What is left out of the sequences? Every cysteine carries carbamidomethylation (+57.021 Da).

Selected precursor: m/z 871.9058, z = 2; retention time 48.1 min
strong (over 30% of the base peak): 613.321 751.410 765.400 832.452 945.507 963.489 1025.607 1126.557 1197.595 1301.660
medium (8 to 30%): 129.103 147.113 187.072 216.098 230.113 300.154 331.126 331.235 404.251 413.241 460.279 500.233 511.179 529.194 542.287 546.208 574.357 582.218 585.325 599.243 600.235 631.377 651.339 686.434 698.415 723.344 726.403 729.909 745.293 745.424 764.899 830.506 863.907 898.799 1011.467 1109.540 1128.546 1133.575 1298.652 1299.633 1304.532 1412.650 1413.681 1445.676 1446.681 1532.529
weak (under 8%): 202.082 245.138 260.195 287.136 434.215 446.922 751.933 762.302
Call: SGGENTAYMSNGGLGSLK
Estimated confidence: high
Monoisotopic mass: 1741.7941 Da; Bond coverage: 13 of 17; Order taken from the database: S1-G3, G13-L14, G15-S16
Peaks accounted for: 147.113 (y1), 260.195 (y2), 404.251 (y4), 574.357 (y6), 631.377 (y7), 745.424 (y8), 832.452 (y9), 963.489 (y10), 1126.557 (y11), 1197.595 (y12), 1298.652 (y13), 202.082 (b3), 331.126 (b4), 129.103 (y1-18), 1109.540 (y11-17), 529.194 (b6-17), 599.243 (b7-18), 600.235 (b7-17), 762.302 (b8-18), 187.072 (int(GE)), 216.098 (int(NT)), 287.136 (int(NTA))

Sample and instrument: Source species: Homo sapiens. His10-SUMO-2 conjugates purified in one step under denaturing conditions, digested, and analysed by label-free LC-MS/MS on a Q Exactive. The sample: strain: U2OS; treatment: untreated; time: 0 h; extract: His10-SUMO-2 conjugate purification (denaturing). Digestion enzyme: trypsin. Note that fragmentation was by HCD.